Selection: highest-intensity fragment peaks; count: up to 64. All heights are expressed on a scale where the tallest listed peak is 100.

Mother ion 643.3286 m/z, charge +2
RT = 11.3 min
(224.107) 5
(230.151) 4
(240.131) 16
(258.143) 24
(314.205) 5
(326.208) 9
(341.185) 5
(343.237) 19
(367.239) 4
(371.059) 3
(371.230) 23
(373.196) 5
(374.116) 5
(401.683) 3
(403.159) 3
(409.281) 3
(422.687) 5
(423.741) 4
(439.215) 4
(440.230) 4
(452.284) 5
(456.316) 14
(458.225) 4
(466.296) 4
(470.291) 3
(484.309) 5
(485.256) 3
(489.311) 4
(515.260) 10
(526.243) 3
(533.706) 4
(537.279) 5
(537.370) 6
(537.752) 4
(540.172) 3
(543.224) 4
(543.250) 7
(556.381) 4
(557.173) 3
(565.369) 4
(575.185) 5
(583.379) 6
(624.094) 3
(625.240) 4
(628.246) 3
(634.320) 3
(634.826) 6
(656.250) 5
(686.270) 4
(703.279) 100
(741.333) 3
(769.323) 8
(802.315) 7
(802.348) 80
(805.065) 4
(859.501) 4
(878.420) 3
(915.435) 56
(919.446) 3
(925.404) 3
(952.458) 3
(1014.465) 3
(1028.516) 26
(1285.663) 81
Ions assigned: 543.25 = y5+, 703.28 = y6+ +C[+57.0215], 802.35 = y7+ +V, 401.68 = y7++, 915.44 = y8+ +I, 458.23 = y8++, 1028.52 = y9+ +I, 258.14 = b3+ +GTV, 371.23 = b4+ +I, 484.31 = b5+ +I, 583.38 = b6+ +V, 240.13 = b3-H2O+, 466.30 = b5-H2O+, 565.37 = b6-H2O+, 230.15 = a3+, 456.32 = a5+, 634.32 = parent-H2O++, 634.83 = parent-NH3++, 314.21 = int(TVI)
Best match: GTVIIVC[+57.0215]SDGHK - 90%
Theoretical neutral mass: 1284.6496 Da | Precursor error: -5.4 ppm | Intensity explained: 58% | Cleavages seen: 5 of 11 | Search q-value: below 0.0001 | Protein's organism: Saccharomyces cerevisiae | Measured neutral mass: 1284.643 Da | Order taken from the database: G1-V3, S8-K12

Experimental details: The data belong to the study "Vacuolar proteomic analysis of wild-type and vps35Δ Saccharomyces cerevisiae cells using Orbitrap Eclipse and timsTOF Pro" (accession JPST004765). The origin of the sample is Saccharomyces cerevisiae. Vacuoles isolated from stationary-phase yeast cells; label-free LC-MS/MS acquired on Orbitrap Eclipse and timsTOF Pro for cross-validation. The sample: strain: BY4741; material: isolated vacuoles; genotype: wild type; time: stationary phase. Proteins were cut into peptides with trypsin.